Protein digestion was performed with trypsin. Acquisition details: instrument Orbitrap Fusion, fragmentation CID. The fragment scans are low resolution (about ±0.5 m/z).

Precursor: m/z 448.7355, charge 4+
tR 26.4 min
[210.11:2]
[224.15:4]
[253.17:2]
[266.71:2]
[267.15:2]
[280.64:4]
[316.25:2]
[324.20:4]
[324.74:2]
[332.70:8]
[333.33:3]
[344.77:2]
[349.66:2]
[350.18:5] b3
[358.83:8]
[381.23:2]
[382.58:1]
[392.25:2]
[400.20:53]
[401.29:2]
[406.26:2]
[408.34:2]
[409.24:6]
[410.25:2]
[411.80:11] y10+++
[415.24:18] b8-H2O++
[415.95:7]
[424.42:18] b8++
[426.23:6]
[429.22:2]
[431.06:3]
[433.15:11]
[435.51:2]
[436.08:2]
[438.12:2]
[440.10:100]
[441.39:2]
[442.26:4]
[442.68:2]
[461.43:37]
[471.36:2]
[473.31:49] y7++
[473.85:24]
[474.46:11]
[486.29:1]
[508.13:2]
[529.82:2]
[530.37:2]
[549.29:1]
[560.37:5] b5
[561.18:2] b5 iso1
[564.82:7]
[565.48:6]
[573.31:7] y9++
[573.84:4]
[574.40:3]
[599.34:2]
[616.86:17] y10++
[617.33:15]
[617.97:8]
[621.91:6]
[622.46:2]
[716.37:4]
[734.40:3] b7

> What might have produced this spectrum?
HDPPLSSIPC[Carbamidomethyl]LHYKK
Chance of being right: 99%

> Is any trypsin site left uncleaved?
It contains 1, located after K14.